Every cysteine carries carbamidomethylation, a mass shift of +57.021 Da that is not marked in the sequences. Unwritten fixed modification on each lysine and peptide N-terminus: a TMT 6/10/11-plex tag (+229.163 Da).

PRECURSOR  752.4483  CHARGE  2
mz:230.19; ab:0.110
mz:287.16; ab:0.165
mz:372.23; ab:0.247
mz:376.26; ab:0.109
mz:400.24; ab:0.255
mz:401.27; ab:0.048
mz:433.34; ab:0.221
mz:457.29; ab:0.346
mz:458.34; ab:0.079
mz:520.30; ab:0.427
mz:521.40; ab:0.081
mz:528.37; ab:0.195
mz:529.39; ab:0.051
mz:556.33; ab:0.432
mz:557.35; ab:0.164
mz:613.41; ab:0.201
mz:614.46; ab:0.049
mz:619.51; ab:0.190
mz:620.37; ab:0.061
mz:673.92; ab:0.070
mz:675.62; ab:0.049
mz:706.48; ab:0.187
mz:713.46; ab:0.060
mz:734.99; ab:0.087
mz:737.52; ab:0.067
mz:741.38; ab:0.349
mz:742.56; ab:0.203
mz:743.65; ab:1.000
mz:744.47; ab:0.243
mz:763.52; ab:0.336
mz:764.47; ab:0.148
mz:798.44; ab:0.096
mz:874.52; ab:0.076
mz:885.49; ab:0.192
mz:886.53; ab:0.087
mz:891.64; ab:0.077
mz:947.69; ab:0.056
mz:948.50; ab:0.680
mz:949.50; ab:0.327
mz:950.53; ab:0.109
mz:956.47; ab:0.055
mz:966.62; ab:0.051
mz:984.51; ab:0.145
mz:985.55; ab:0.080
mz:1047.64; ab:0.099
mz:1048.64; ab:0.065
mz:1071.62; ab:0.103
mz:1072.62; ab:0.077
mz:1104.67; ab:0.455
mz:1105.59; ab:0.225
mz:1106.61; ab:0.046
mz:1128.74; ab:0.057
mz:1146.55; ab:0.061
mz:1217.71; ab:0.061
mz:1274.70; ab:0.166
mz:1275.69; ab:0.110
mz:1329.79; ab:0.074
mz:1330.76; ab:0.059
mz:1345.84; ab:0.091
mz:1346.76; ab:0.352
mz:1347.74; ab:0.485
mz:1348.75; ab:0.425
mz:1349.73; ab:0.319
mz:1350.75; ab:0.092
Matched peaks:
287.16: b1
372.23: a2
376.26: y1
400.24: b2
401.27: b2 M+1
433.34: y2
457.29: b3
458.34: b3 M+1
520.30: y3
521.40: y3 M+1
528.37: a4
556.33: b4
557.35: b4 M+1
613.41: b5
614.46: b5 M+1
619.51: y4
620.37: y4 M+1
706.48: y5
713.46: a6
741.38: b6
742.56: b6 M+1
743.65: parent-H2O 2+
763.52: y6
764.47: y6 M+1
798.44: b7
874.52: y7-NH3
885.49: b8
886.53: b8 M+1
891.64: y7
948.50: y8
949.50: y8 M+1
966.62: b9-H2O
984.51: b9
985.55: b9 M+1
1047.64: y9
1048.64: y9 M+1
1071.62: b10
1072.62: b10 M+1
1104.67: y10
1105.59: y10 M+1
1128.74: b11
1217.71: y11
ID: GIGVGQGSVSGK
P(correct): 99%
Competing matches: none close
Precursor error: -0.1 ppm; Matched intensity: 73%; Backbone bonds with an ion: 11 of 11; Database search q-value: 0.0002; Protein's organism: Synechococcus elongatus; Measured neutral mass: 1502.882 Da

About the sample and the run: The sample was sourced from Synechococcus elongatus PCC 7942 = FACHB-805. Recorded for this sample: strain: PCC 7942; time: dusk; extract: insoluble pellet fraction. For digestion, trypsin was used. Data were collected with CID fragmentation on Orbitrap Fusion Lumos. MS2 resolution: low (0.5 m/z tolerance).